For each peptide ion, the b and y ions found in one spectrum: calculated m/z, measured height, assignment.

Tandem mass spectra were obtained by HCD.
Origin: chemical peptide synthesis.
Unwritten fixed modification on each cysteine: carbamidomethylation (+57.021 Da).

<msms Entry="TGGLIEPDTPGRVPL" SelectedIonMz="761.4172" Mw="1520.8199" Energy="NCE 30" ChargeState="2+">
<mzs>159.076 216.098 229.155 329.182 442.266 476.267 571.309 638.398 739.446 854.473 884.436 951.526 1080.568 1193.652 1293.680</mzs>
<intensities>2 24 16 39 13 7 8 20 25 4 1 100 37 15 5</intensities>
<ion>"b2" "b3" "y2" "b4" "b5" "y9^2" "b6" "y6" "y7" "y8" "b9" "y9" "y10" "y11" "b13"</ion>
</msms>

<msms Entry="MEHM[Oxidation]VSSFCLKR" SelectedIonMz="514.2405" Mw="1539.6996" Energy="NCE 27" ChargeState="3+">
<mzs>175.119 208.653 261.090 288.668 303.214 322.630 362.202 366.146 398.149 405.718 416.298 449.234 498.768 545.185 572.286 576.329 640.816 644.253 705.337 723.397 731.285 810.429 818.317 897.461 965.386 996.530</mzs>
<intensities>32 2 21 23 15 4 23 11 32 19 38 36 25 11 45 64 100 13 83 17 8 19 8 15 4 6</intensities>
<ion>"y1" "y3^2" "b2" "y4^2" "y2" "b5^2" "y5^2" "b6^2" "b3" "y6^2" "y3" "y7^2" "y8^2" "b4" "y9^2" "y4" "y10^2" "b5" "y11^2" "y5" "b6" "y6" "b7" "y7" "b8" "y8"</ion>
</msms>

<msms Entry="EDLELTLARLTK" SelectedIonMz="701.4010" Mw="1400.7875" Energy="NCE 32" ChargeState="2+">
<mzs>147.113 245.077 248.160 351.237 358.161 361.245 401.761 458.303 487.203 517.346 521.282 522.824 579.366 588.383 600.288 636.880 802.515 814.419 915.599 1041.557 1044.641 1154.642 1157.725 1255.689 1272.752</mzs>
<intensities>13 51 10 1 31 4 4 8 25 12 1 9 20 31 4 7 100 1 74 5 38 5 7 6 2</intensities>
<ion>"y1" "b2" "y2" "y6^2" "b3" "y3" "y7^2" "y8^2" "b4" "y4" "b9^2" "y9^2" "y10^2" "y5" "b5" "y11^2" "y7" "b7" "y8" "b9" "y9" "b10" "y10" "b11" "y11"</ion>
</msms>